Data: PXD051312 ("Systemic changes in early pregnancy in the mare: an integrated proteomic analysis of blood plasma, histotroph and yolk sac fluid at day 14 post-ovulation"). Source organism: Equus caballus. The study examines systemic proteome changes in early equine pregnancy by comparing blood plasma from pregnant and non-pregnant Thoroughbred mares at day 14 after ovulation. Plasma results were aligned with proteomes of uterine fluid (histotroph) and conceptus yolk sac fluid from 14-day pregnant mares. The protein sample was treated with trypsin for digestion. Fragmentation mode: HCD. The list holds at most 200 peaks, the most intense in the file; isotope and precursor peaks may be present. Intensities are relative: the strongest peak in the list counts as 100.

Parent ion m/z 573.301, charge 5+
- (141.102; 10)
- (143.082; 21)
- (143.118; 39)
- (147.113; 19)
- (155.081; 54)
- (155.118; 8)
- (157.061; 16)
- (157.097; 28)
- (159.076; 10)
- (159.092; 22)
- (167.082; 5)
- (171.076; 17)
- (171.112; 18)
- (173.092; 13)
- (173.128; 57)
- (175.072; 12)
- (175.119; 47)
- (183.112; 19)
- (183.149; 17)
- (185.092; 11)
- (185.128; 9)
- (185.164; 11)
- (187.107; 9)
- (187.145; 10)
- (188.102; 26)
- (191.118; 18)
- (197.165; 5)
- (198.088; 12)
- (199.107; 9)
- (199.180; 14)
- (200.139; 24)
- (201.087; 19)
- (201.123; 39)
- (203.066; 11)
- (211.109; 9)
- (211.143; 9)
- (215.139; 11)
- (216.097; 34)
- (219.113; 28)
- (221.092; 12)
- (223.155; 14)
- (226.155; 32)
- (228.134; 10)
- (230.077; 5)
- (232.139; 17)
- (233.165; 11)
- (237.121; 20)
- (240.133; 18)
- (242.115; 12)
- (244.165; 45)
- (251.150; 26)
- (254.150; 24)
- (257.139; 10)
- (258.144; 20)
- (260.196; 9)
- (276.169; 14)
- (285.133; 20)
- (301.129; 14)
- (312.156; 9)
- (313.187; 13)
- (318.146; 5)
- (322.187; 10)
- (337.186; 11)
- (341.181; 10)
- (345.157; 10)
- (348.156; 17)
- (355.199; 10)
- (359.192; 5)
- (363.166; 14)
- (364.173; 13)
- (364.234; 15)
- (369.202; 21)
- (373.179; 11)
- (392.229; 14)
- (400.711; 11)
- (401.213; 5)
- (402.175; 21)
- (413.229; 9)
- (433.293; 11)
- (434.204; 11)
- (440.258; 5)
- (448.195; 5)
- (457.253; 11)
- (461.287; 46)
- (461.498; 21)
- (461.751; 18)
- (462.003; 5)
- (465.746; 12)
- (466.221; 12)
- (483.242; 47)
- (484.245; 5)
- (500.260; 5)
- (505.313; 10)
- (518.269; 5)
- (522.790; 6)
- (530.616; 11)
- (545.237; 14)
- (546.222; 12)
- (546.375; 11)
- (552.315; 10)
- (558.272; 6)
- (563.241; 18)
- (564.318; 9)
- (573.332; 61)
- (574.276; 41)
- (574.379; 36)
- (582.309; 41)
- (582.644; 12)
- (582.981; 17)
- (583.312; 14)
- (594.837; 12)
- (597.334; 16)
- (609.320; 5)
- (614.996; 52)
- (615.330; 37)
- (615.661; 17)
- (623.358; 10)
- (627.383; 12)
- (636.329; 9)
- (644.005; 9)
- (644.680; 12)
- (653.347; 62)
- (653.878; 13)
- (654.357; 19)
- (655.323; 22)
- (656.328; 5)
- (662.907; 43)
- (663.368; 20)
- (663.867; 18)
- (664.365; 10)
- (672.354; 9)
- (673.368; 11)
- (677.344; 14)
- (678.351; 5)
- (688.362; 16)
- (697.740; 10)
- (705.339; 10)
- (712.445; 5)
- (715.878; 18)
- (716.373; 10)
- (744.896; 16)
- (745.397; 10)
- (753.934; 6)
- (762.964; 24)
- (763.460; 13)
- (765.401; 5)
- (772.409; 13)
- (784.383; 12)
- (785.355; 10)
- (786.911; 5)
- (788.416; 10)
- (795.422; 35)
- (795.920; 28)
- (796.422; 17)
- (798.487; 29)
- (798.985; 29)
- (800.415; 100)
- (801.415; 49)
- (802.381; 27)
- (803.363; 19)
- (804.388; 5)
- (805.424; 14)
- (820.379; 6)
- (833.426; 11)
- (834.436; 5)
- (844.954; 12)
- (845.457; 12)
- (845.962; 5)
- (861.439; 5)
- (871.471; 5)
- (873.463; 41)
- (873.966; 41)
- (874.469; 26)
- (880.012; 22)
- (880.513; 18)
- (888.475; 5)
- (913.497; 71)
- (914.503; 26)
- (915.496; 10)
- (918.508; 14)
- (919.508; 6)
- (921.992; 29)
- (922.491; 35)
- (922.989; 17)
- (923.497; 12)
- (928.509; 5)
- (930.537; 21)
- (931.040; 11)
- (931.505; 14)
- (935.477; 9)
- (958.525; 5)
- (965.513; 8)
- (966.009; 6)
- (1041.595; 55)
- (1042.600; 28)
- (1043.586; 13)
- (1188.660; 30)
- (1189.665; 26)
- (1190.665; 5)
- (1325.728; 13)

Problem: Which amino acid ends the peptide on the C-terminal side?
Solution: Arginine, i.e. R.

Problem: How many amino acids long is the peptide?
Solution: 26 residues in total.

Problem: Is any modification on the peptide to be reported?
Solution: No, there is none to report.

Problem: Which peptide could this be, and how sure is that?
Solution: {"NTFAEVTGLSPGVTYHFKIFAVNHGR": 0.99}

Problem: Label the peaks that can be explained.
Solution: 175.119 = y_1 | 232.139 = y_2 | 369.202 = y_3 | 483.242 = y_4 | 582.309 = y_5 | 653.347 = y_6 | 800.415 = y_7 | 400.711 = y_7^2 | 913.497 = y_8 | 457.253 = y_8^2 | 1041.595 = y_9 | 1188.660 = y_10 | 594.837 = y_10^2 | 1325.728 = y_11 | 663.368 = y_11^2 | 744.896 = y_12^2 | 795.422 = y_13^2 | 530.616 = y_13^3 | 844.954 = y_14^2 | 873.463 = y_15^2 | 921.992 = y_16^2 | 614.996 = y_16^3 | 965.513 = y_17^2 | 644.005 = y_17^3 | 216.097 = b_2 | 363.166 = b_3 | 434.204 = b_4 | 563.241 = b_5 | 820.379 = b_8 | 688.362 = b_19^3 | 466.221 = y_4-17 | 786.911 = y_13-17^2 | 198.088 = b_2-18 | 345.157 = b_3-18 | 545.237 = b_5-18 | 546.222 = b_5-17 | 802.381 = b_8-18 | 803.363 = b_8-17 | 188.102 = a_2 | 716.373 = precursor^4 | 143.118 = int GL-28 | 155.081 = int PG | 157.097 = int GV | 159.076 = int TG | 167.082 = int SP-18 | 171.112 = int GL | 173.092 = int AE-28 | 173.128 = int VT-28 | 183.112 = int VT-18 | 185.092 = int SP | 191.118 = int FA-28 | 201.087 = int AE | 201.123 = int VT | 219.113 = int FA | 240.133 = int VTG-18 | 242.115 = int SPG | 254.150 = int PGV | 257.139 = int HF-28 | 258.144 = int VTG | 276.169 = int FK | 285.133 = int HF | 301.129 = int YH | 341.181 = int SPGV | 348.156 = int FAE | 355.199 = int GLSP | 359.192 = int TGLS | 402.175 = int TYH | 413.229 = int HFK | 448.195 = int YHF | 655.323 = int PGVTYH | 401.213 = y_7^2+i | 484.245 = y_4+i | 583.312 = y_5+i | 615.330 = y_16^3+i | 615.661 = y_16^3+2i | 656.328 = int PGVTYH+i | 663.867 = y_11^2+i | 664.365 = y_11^2+2i | 745.397 = y_12^2+i | 795.920 = y_13^2+i | 796.422 = y_13^2+2i | 801.415 = y_7+i | 845.457 = y_14^2+i | 845.962 = y_14^2+2i | 873.966 = y_15^2+i | 874.469 = y_15^2+2i | 914.503 = y_8+i | 922.491 = y_16^2+i | 922.989 = y_16^2+2i | 923.497 = y_16^2+3i | 966.009 = y_17^2+i | 1042.600 = y_9+i | 1189.665 = y_10+i | 1190.665 = y_10+2i

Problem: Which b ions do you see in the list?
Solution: b2, b3, b4, b5, b8 and b19.

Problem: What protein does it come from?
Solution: Fibronectin (FN1, Q28377), residues 959 to 984.

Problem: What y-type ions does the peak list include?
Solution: y1, y2, y3, y4, y5, y6, y7, y8, y9, y10, y11, y12, y13, y14, y15, y16 and y17.